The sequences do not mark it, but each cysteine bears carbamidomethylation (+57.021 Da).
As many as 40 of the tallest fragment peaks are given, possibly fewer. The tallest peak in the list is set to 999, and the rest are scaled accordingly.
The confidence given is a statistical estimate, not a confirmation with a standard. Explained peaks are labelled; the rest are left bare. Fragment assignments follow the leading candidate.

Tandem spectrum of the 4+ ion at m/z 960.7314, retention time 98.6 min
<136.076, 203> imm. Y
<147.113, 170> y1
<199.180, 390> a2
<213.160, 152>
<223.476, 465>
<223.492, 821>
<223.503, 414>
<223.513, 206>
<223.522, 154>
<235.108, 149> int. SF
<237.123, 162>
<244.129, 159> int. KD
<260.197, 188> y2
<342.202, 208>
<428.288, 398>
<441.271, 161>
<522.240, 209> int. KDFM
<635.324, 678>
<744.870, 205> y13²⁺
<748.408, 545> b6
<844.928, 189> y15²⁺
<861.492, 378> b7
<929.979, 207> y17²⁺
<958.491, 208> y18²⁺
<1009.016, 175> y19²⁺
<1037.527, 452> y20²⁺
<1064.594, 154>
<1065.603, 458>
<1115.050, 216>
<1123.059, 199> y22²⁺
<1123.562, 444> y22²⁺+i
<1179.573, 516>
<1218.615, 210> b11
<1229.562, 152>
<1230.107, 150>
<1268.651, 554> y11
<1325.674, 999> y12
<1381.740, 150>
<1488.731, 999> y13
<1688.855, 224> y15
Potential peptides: {"IIKDFMIQGGDFTEGNGTGGISIYGPSFKDESFALK": "fairly high, 90%"}
Calculated mass: 3838.8764 Da
Mass error: +5.2 ppm
Cleavages seen: 14 of 35
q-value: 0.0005
Protein match: Peptidyl-prolyl cis-trans isomerase (KK1_010980, A0A151TXG5)
Organism: Cajanus cajan
Precursor neutral mass: 3838.896 Da
Residues the ladder does not order: I1-M6, Q8-D11, F12-E14, G15-N16, G20-I21, S22-I23, P26-A34

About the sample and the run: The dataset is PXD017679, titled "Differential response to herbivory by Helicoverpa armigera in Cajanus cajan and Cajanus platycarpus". Organism: Cajanus cajan. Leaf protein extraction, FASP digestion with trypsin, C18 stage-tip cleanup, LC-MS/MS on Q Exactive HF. Sample details: material: leaf. Enzymatic digestion was performed using trypsin. Mass spectrometer: Q Exactive HF.